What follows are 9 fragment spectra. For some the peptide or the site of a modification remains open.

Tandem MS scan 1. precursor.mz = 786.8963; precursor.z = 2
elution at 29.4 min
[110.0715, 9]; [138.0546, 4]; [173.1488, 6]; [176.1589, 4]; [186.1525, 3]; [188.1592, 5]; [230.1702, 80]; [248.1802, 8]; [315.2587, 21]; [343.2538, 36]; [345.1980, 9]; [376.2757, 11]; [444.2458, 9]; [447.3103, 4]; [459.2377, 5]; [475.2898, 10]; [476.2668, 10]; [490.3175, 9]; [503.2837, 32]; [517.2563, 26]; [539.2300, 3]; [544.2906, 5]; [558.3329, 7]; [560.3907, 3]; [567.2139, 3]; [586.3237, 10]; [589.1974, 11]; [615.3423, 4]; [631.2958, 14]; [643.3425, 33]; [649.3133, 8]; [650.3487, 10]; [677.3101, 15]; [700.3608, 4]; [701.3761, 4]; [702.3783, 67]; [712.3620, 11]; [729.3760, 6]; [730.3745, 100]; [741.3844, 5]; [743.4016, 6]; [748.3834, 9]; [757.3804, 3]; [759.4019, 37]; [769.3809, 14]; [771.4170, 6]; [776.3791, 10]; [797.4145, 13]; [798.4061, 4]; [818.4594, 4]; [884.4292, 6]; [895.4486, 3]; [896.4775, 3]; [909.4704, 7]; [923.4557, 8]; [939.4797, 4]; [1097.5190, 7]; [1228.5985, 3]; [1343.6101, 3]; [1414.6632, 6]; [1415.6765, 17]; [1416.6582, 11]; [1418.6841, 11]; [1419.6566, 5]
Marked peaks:
tag ion: 230.1702
b(1): 345.1980
y(1): 376.2757
b(2): 459.2377
y(3): 490.3175
a(3): 649.3133
y(4): 650.3487
b(3): 677.3101
a(4): 748.3834
b(4): 776.3791
y(5): 797.4145
a(5): 895.4486
y(6): 896.4775
b(5): 923.4557
y(7)-NH3: 1097.5190
y(8): 1228.5985
Likeliest peptide: (+229.16)-DNW(+31.99)VFC(+57.02)GGK(+229.16) (low, 40%); or none of these (low, 60%)

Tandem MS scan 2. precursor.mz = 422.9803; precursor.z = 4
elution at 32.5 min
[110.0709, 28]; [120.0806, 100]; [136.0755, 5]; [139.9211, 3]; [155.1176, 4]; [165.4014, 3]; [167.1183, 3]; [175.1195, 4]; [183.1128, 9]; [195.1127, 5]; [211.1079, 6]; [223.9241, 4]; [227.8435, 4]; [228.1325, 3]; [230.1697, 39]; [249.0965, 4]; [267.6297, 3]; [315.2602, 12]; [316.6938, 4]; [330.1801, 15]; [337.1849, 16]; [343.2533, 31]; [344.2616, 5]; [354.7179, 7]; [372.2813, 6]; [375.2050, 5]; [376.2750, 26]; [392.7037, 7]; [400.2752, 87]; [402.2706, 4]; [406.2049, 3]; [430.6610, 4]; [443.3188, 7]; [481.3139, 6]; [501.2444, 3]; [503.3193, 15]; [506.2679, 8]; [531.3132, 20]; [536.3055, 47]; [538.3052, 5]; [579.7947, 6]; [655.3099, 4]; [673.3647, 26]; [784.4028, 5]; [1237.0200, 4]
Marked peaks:
Imm-H: 110.0709
Imm-F: 120.0806
internal NI: 228.1325
tag ion: 230.1697
internal Q(-17.03)H: 249.0965
a(1): 315.2602
y(3)++: 337.1849
b(1): 343.2533
a(2): 372.2813
internal FNI: 375.2050
y(1): 376.2750
y(4)++: 392.7037
b(2): 400.2752
a(3): 503.3193
y(6)++: 506.2679
b(3): 531.3132
y(2): 536.3055
y(7)++: 579.7947
y(3): 673.3647
y(4): 784.4028
Likeliest peptide: (+229.16)-LGMFNIQ(-17.03)HC(+57.02)K(+229.16) (low, 60%); or (+229.16)-LGMFN(-17.03)IQHC(+57.02)K(+229.16) (very low, 15%); or none of these (very low, 25%)
The peaks do not settle the modification site.

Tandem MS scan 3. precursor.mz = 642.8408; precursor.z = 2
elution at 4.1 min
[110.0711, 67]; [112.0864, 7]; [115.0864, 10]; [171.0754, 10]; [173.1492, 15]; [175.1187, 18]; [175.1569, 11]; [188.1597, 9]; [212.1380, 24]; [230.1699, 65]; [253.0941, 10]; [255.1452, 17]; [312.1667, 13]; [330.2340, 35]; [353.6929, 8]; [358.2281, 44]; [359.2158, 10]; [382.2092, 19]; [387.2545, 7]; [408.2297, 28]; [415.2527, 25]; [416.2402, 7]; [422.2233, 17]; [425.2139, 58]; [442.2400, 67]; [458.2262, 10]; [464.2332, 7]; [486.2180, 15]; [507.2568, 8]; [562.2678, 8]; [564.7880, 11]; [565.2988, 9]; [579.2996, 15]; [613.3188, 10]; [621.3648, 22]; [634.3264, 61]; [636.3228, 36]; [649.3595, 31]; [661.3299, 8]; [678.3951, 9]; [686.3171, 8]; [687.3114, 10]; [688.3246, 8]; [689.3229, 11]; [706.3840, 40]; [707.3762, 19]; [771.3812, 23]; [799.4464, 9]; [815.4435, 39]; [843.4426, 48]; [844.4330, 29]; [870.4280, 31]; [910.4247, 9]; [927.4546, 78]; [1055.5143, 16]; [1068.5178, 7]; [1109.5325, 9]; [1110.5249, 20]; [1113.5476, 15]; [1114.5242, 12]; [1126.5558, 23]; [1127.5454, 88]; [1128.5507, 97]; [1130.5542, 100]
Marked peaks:
Imm-H: 110.0711
Imm-R-NH3: 112.0864
internal P(+15.99)G: 171.0754
y(1): 175.1187
tag ion: 230.1699
y(2)-NH3: 255.1452
y(3)-NH3: 312.1667
a(1): 330.2340
b(5)++: 353.6929
b(1): 358.2281
a(2): 387.2545
b(2): 415.2527
b(6)++: 422.2233
y(4)-NH3: 425.2139
y(4): 442.2400
y(9)++: 464.2332
b(8)++: 507.2568
y(5)-NH3: 562.2678
y(5): 579.2996
a(4): 621.3648
p-NH3++: 634.3264
y(6): 636.3228
b(4): 649.3595
b(5): 706.3840
a(6): 815.4435
b(6): 843.4426
y(8): 870.4280
y(9)-NH3: 910.4247
y(9): 927.4546
Likeliest peptide: (+229.16)-QGPHGHP(+15.99)GPR (medium, 75%); or none of these (very low, 25%)

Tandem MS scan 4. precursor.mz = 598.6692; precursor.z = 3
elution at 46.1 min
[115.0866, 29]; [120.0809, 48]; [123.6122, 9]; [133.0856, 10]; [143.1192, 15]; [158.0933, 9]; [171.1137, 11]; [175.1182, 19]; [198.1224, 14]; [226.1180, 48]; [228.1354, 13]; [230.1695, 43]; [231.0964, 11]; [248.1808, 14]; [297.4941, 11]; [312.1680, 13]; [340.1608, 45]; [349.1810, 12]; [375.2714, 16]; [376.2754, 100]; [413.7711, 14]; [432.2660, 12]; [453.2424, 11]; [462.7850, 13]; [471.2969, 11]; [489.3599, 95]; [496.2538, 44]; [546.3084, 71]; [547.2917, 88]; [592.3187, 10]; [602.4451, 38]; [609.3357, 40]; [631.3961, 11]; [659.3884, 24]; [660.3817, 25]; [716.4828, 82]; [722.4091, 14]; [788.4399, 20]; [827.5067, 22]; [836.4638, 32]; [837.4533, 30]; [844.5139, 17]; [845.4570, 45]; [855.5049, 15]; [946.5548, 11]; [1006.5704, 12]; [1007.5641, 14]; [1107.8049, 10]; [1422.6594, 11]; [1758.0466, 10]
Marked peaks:
Imm-F: 120.0809
y(1)-NH3: 158.0933
y(1): 175.1182
tag ion: 230.1695
y(3): 349.1810
b(2): 432.2660
y(4): 496.2538
b(3): 547.2917
y(5)-NH3: 592.3187
y(5): 609.3357
b(4): 660.3817
y(6): 722.4091
b(5): 788.4399
y(7): 836.4638
b(6): 845.4570
y(9): 1006.5704
Likeliest peptide: (+229.16)-TTN(+0.98)IQGINLLFSSR (medium, 70%); or (+229.16)-TTNIQ(+0.98)GINLLFSSR (very low, 30%)
The peaks do not settle the modification site.

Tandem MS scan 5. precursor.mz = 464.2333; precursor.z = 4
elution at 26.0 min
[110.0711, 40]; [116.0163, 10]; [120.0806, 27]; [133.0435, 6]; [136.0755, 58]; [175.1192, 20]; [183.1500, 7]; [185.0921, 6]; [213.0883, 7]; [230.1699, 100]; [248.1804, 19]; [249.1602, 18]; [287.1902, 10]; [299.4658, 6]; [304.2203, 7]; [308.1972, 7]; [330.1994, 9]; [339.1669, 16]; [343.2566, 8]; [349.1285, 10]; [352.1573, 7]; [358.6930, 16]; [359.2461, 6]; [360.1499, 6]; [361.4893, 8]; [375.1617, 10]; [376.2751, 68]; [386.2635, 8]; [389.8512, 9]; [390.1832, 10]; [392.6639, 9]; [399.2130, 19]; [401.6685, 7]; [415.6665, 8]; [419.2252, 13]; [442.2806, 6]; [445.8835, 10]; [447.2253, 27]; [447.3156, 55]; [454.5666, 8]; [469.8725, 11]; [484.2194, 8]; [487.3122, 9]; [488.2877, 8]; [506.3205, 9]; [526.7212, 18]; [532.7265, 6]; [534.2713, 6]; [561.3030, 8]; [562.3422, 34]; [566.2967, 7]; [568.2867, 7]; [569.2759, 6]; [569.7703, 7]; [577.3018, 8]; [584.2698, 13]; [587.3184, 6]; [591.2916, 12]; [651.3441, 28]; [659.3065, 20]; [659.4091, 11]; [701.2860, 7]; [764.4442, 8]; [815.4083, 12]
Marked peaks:
Imm-C(cam): 133.0435
tag ion: 230.1699
b(1): 287.1902
y(4)++: 330.1994
y(1)-NH3: 359.2461
y(1): 376.2751
a(2): 419.2252
b(2): 447.2253
y(2): 447.3156
y(3): 562.3422
Likeliest peptide: (+229.16)-GC(+57.02)PDVQASLPDAK(+229.16) and a calcium ion in place of two protons (+37.947 Da), position not fixed by the fragments (fairly high, 90%)
Protein: N-acetylmuramoyl-L-alanine amidase (PGLYRP2, Q96PD5)

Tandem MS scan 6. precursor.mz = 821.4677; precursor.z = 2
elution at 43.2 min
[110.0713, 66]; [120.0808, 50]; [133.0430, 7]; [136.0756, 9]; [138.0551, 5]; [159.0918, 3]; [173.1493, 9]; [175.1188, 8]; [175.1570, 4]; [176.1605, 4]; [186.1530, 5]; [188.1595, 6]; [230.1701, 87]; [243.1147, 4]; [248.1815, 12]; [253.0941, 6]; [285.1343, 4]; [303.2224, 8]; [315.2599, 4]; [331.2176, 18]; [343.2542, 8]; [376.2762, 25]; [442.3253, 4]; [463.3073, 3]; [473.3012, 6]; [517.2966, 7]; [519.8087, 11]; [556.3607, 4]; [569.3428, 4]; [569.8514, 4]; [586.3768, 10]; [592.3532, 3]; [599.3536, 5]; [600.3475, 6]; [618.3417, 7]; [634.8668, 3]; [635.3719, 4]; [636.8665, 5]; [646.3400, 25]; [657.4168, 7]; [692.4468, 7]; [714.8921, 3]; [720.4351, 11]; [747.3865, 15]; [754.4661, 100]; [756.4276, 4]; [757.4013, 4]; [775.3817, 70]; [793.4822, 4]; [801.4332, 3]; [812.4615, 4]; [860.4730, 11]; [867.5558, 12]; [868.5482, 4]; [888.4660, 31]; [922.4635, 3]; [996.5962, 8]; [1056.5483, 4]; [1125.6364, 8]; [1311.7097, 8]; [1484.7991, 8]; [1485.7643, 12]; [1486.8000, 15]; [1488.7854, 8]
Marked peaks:
Imm-W: 159.0918
tag ion: 230.1701
a(1): 303.2224
b(1): 331.2176
y(1): 376.2762
b(2): 517.2966
y(3): 586.3768
a(3): 618.3417
b(3): 646.3400
y(4): 657.4168
a(4): 747.3865
y(5): 754.4661
b(4): 775.3817
p-H2O++: 812.4615
a(5): 860.4730
y(6): 867.5558
b(5): 888.4660
y(7): 996.5962
b(7): 1056.5483
y(8): 1125.6364
y(9): 1311.7097
Likeliest peptide: (+229.16)-TWEEIPALD(-18.01)K(+229.16) (fairly high, 90%)
Modified residues: a TMT 6/10/11-plex tag on the N-terminus, dehydration on D9 and a TMT 6/10/11-plex tag on K10
Matched intensity: 56%
Protein: Maltose/maltodextrin-binding periplasmic protein (malE, P0AEX9)

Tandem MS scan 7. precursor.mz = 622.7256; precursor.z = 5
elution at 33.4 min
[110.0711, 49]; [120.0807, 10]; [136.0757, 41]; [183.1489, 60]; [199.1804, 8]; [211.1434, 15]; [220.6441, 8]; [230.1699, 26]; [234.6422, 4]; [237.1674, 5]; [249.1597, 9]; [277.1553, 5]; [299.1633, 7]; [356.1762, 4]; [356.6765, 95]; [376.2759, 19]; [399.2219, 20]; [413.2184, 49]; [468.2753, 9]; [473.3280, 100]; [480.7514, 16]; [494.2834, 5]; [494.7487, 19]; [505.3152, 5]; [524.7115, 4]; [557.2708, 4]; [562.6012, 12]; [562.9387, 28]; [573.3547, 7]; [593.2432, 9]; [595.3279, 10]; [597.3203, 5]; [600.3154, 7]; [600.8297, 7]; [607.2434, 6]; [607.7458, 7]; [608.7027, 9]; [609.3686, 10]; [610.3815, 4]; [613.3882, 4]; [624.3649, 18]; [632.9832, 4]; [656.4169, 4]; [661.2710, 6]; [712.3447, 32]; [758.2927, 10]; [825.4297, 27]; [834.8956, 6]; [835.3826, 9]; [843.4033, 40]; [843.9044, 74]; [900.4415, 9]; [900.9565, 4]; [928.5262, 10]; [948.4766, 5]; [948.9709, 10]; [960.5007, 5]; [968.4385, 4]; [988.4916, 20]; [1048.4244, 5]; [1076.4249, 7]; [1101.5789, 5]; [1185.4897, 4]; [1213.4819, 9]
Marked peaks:
Imm-H: 110.0711
Imm-F: 120.0807
Imm-Y: 136.0757
internal IP-CO: 183.1489
internal IP: 211.1434
tag ion: 230.1699
b(2)++: 234.6422
y(2)++: 237.1674
internal LY-CO: 249.1597
internal LY: 277.1553
b(3)++: 299.1633
b(4)++: 356.6765
y(1): 376.2759
b(5)++: 413.2184
b(2): 468.2753
y(2): 473.3280
b(6)++: 494.7487
y(12)+++: 562.6012
b(3): 597.3203
y(3): 610.3815
b(4): 712.3447
internal PNC(+57.02)DRN(+0.98): 758.2927
b(5): 825.4297
y(12)-NH3++: 834.8956
y(12)++: 843.4033
y(12)++ isotope: 843.9044
y(6): 928.5262
y(14)++: 948.4766
y(14)++ isotope: 948.9709
a(6): 960.5007
b(6): 988.4916
b(7): 1101.5789
Likeliest peptide: (+229.16)-THEDLYIIPIPNC(+57.02)DRN(+0.98)GNFHPK(+229.16) (fairly high, 85%); or (+229.16)-THEDLYIIPIPN(+0.98)C(+57.02)DRNGNFHPK(+229.16) (very low, 5%)
The peaks do not settle the modification site.
Modified residues: a TMT 6/10/11-plex tag on the N-terminus, carbamidomethylation on C13, deamidation on N16 and a TMT 6/10/11-plex tag on K22
Matched intensity: 75%
Protein: Insulin-like growth factor-binding protein 4 (IGFBP4, P22692)

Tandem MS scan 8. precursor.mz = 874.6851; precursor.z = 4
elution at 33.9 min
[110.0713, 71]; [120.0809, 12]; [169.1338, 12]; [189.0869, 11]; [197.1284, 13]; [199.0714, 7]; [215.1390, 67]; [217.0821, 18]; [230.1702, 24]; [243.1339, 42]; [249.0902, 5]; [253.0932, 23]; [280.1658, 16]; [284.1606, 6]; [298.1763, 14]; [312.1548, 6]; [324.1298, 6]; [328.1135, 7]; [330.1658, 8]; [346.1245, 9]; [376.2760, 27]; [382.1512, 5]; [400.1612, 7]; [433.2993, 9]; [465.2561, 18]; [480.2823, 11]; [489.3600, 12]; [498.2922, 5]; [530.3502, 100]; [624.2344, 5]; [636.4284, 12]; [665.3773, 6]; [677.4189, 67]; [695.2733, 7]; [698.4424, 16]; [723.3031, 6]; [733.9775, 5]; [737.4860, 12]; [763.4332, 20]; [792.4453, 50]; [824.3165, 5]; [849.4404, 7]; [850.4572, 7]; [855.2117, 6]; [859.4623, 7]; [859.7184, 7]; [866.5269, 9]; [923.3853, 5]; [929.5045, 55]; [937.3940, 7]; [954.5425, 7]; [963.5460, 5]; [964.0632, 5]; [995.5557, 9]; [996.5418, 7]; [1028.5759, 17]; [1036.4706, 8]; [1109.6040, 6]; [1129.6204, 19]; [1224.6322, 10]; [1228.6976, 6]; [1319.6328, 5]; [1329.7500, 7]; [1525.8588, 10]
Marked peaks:
Imm-H: 110.0713
Imm-F: 120.0809
internal VP-CO: 169.1338
internal ES-CO: 189.0869
internal VP: 197.1284
internal ES-H2O: 199.0714
a(2): 215.1390
internal ES: 217.0821
tag ion: 230.1702
b(2): 243.1339
internal TM(+15.99): 249.0902
internal HD: 253.0932
internal PVT-H2O: 280.1658
internal PVT: 298.1763
b(3)-H2O: 312.1548
internal AHD: 324.1298
internal ESE-H2O: 328.1135
b(3): 330.1658
internal ESE: 346.1245
y(1): 376.2760
internal HDF: 400.1612
y(2): 433.2993
y(6)++: 465.2561
internal PVTVT: 498.2922
y(3): 530.3502
y(10)++: 665.3773
y(4): 677.4189
y(12)++: 763.4332
y(5): 792.4453
y(6): 929.5045
y(7): 1028.5759
y(8): 1129.6204
y(21)++: 1224.6322
y(9): 1228.6976
y(12): 1525.8588
Likeliest peptide: LESEETM(+15.99)VLEAHDAQGDVPVTVTVHDFPGK(+229.16) (fairly high, 85%); or none of these (very low, 15%)
Modified residues: oxidation on M7 and a TMT 6/10/11-plex tag on K30
Matched intensity: 79%
Protein: Complement C3 (C3, P01024)

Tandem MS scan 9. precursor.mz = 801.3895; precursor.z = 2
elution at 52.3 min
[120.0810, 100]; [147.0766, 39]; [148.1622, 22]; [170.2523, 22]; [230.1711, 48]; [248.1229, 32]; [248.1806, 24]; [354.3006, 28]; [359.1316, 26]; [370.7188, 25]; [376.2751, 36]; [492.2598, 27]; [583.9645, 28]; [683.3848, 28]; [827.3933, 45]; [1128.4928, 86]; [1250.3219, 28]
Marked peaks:
Imm-F: 120.0810
y(1): 147.0766
tag ion: 230.1711
y(2): 248.1229
b(2): 492.2598
b(5): 827.3933
b(8): 1128.4928
Likeliest peptide: (+229.16)-FDMFGDGELLTQ (fairly high, 85%); or none of these (very low, 15%)
Modified residues: a TMT 6/10/11-plex tag on the N-terminus
Matched intensity: 58%
Protein: Retinol-binding protein 3 (RBP3, P10745)
Termini: one end was not made by the enzyme

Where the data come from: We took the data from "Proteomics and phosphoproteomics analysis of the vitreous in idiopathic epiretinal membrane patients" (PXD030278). Species: Homo sapiens. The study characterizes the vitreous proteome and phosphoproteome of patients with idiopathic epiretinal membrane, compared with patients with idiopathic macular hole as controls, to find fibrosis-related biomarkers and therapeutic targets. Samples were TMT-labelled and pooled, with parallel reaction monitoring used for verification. Recorded for this sample: material: vitreous humor. Proteins were subjected to digestion with trypsin. Acquisition: HCD on Orbitrap Exploris 480.